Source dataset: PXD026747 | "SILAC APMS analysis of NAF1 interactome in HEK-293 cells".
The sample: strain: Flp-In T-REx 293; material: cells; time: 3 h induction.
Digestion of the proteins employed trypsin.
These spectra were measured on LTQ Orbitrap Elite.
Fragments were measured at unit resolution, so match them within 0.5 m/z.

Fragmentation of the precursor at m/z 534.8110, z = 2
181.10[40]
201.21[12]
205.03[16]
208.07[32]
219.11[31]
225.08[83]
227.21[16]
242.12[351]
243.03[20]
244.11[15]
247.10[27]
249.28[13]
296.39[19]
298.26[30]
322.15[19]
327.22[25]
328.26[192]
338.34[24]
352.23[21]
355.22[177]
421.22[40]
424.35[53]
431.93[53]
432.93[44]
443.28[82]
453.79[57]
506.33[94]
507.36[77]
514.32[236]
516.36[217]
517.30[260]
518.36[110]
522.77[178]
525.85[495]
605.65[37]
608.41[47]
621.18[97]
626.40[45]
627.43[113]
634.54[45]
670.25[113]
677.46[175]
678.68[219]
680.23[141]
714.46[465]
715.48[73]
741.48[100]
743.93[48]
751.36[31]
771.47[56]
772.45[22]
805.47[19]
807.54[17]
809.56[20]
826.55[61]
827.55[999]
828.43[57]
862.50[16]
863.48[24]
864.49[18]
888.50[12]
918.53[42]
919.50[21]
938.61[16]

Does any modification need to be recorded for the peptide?
Yes. To be listed: a heavy SILAC label on R9.

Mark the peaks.
  181.10 y1
  328.26 y2
  443.28 y3
  514.32 y4
  627.43 y5
  714.46 y6
  827.55 y7
  242.12 b2
  355.22 b3
  626.40 b6
  741.48 b7
  888.50 b8
  809.56 y7-18
  225.08 b2-17
  338.34 b3-17
  424.35 b4-18
  608.41 b6-18
  327.22 a3
  525.85 parent-18^2
  715.48 y6 M+1
  828.43 y7 M+1

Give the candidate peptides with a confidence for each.
LQLSLADFR[Label:13C(6)] [high, 99%]

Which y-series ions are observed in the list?
y1, y2, y3, y4, y5, y6 and y7.

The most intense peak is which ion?
At m/z 827.55: y7, corresponding to the last 7 residues (LSLADFR), charge 1+.

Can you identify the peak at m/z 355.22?
Ion: b3. m/z: 355.22. Corresponds to the first 3 residues (LQL), charge 1+.